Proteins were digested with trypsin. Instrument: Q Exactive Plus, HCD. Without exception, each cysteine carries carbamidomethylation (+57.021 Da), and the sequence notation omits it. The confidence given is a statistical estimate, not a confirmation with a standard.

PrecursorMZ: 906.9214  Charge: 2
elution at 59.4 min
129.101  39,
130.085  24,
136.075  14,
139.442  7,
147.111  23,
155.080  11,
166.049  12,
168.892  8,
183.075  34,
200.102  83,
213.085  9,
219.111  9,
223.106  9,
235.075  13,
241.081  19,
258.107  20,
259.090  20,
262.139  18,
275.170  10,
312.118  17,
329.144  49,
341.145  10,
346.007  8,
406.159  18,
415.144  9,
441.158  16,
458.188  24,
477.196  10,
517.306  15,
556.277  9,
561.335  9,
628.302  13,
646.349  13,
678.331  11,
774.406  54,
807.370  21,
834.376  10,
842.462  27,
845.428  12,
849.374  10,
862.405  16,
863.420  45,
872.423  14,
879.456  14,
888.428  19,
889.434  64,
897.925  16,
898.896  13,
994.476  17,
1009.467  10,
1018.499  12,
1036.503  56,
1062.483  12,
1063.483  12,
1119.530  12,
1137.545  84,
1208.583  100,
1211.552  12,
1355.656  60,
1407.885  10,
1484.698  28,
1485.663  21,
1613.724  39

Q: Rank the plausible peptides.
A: AQEEFATFDQERVDK 0.99

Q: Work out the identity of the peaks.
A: 147.111 is y_1, 262.139 is y_2, 517.306 is y_4, 646.349 is y_5, 774.406 is y_6, 889.434 is y_7, 1036.503 is y_8, 1137.545 is y_9, 1208.583 is y_10, 1355.656 is y_11, 678.331 is y_11^2+, 1484.698 is y_12, 1613.724 is y_13, 807.370 is y_13^2+, 200.102 is b_2, 329.144 is b_3, 458.188 is b_4, 129.101 is y_1-18, 130.085 is y_1-17, 1018.499 is y_8-18, 1119.530 is y_9-18, 862.405 is y_14-18^2+, 183.075 is b_2-17, 312.118 is b_3-17, 441.158 is b_4-17, 897.925 is p-18^2+, 219.111 is internal FA, 241.081 is internal EE-18, 258.107 is internal QE, 259.090 is internal EE, 406.159 is internal EEF, 477.196 is internal EEFA

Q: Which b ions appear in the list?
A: b2, b3 and b4.

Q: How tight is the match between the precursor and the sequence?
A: Calc. m/z 906.9236, error -2.4 ppm.

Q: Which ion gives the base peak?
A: m/z 1208.583 represents y_10, namely the last 10 residues (ATFDQERVDK), charge 1+.

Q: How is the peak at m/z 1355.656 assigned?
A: m/z 1355.656 is identified as y_11, representing the last 11 residues (FATFDQERVDK), charge 1+.